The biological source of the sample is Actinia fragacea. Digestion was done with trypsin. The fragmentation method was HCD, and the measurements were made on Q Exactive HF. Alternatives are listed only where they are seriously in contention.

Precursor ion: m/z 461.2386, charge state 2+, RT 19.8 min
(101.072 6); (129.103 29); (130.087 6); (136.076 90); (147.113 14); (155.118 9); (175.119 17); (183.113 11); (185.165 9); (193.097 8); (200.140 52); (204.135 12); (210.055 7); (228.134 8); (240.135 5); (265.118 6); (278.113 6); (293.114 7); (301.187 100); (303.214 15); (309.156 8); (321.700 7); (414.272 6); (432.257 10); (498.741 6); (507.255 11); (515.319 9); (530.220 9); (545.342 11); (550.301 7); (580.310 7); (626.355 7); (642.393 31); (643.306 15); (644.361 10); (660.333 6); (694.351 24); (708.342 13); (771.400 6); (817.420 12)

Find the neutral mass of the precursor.
920.463 Da = 2 × (m/z − 1.00728).

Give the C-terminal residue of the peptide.
That is lysine (K).

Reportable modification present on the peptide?
No modifications to list.

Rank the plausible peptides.
* GGYETIPGK	99%

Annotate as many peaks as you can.
301.187 is y3; 136.076 is immonium Y; 129.103 is y1-H2O; 147.113 is y1; 204.135 is y2; 644.361 is y6; 515.319 is y5; 626.355 is y6-H2O; 293.114 is int YE; 265.118 is int YE-CO; 278.113 is b3; 130.087 is y1-NH3; 414.272 is y4

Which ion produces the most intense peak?
The identity of the m/z 301.187 peak is y3: the last 3 residues (PGK), charge 1+.

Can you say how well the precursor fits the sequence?
We calculate m/z 461.2374, so the error is +2.5 ppm.